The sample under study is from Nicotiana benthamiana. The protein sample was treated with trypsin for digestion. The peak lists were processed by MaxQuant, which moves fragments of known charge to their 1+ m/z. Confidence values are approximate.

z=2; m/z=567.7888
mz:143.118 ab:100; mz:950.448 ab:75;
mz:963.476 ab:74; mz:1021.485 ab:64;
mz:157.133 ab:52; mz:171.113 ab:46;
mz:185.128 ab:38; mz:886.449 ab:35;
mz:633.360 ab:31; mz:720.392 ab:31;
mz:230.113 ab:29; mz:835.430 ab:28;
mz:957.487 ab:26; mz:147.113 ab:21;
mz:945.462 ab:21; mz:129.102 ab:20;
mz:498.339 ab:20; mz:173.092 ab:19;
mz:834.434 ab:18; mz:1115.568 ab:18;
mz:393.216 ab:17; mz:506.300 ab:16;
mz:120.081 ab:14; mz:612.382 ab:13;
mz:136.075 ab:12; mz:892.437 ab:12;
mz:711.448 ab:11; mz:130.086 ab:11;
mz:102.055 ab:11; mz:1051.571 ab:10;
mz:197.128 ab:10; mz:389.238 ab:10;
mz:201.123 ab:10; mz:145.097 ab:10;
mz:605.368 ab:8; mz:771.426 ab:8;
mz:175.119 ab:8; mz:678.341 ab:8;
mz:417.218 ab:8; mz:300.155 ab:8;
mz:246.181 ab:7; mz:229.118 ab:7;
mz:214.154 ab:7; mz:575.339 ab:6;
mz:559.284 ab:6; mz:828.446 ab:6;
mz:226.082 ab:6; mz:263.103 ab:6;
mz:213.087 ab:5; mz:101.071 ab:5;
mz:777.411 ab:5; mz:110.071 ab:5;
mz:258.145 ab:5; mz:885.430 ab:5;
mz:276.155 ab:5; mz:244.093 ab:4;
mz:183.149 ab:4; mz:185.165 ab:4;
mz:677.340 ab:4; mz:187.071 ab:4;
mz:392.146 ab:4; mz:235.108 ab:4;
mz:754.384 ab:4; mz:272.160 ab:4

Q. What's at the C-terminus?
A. Lysine, K.

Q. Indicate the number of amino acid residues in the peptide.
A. 10 residues long.

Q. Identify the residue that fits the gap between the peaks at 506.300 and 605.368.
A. Peak-to-peak difference 99.068; matches valine (V), residue mass 99.068.

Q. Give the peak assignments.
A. 147.113: y1, 246.181: y2, 393.216: y3, 506.300: y4, 605.368: y5, 720.392: y6, 950.448: y8, 1021.485: y9, 185.128: b2, 300.155: b3, 129.102: y1-H2O, 130.086: y1-NH3, 771.426: y7-CH4SO, 886.449: y8-CH4SO, 957.487: y9-CH4SO, 157.133: a2, 272.160: a3

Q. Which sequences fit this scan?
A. IADDDVIM(ox)VK
Estimated probability: 0.99

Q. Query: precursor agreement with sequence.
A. Referenced to the computed m/z of 567.7892, the error is -0.7 ppm.

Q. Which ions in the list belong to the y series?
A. y1, y2, y3, y4, y5, y6, y8 and y9.

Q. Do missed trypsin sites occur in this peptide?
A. None present.

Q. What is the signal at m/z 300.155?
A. The signal at m/z 300.155 is annotated b3: the first 3 residues (IAD), charge 1+.